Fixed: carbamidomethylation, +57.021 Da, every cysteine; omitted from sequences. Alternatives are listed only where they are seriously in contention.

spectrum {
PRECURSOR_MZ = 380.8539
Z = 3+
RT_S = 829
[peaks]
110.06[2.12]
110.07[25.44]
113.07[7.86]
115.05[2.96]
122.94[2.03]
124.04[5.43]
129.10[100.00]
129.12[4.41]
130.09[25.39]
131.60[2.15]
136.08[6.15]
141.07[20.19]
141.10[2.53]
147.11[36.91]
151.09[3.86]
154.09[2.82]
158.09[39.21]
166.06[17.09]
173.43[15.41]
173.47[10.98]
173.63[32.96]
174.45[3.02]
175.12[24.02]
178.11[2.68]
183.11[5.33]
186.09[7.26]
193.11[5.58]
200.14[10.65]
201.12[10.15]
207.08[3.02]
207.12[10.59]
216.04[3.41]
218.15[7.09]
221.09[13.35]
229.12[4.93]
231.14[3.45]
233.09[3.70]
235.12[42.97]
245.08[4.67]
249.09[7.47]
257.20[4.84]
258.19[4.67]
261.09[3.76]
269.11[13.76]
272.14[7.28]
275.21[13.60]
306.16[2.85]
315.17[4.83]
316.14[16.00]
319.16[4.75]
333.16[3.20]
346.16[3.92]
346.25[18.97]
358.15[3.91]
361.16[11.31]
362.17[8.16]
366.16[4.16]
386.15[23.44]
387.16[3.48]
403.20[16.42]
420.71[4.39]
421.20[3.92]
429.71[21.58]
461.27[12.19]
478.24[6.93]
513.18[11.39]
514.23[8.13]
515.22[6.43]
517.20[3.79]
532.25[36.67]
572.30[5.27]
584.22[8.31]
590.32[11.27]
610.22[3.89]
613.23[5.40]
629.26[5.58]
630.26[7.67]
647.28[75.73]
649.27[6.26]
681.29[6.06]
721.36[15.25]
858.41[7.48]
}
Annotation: y1 +K at 147.11; y2 +K at 275.21; y3 +A at 346.25; y3++ at 173.63; y4 +N[Deamidated] at 461.27; y4++ at 231.14; y5 +E at 590.32; y6 +M at 721.36; y7 +H at 858.41; y7++ at 429.71; y8++ +P at 478.24; b2 +NA at 186.09; y1-H2O at 129.10; y1-NH3 at 130.09; y5-H2O at 572.30; y7-H2O++ at 420.71; y7-NH3++ at 421.20; a2 at 158.09; internal APH at 306.16; internal N[Deamidated]AK at 315.17; internal HMEN[Deamidated] at 513.18; immonium H at 110.07
Best hit: NAPHMEN[Deamidated]AKK
P(correct): 0.99
Modified residues: deamidation on N7
Theoretical neutral mass: 1139.5393 Da
Precursor error: +0.5 ppm
Explained intensity: 42%
Bonds covered: 8 of 9
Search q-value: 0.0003
Organism: Fusobacterium nucleatum
Neutral mass: 1139.540 Da
Order not shown by the fragments: N1-A2

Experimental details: The biological material was derived from Fusobacterium nucleatum subsp. nucleatum ATCC 23726. Proteins alkylated, acetone precipitated and trypsin digested; peptides desalted and analysed by nano LC-MS/MS on an Orbitrap Fusion with PicoView ion source. Sample conditions: strain: ATCC 23726. enzyme=trypsin. Measured on Orbitrap Fusion (HCD).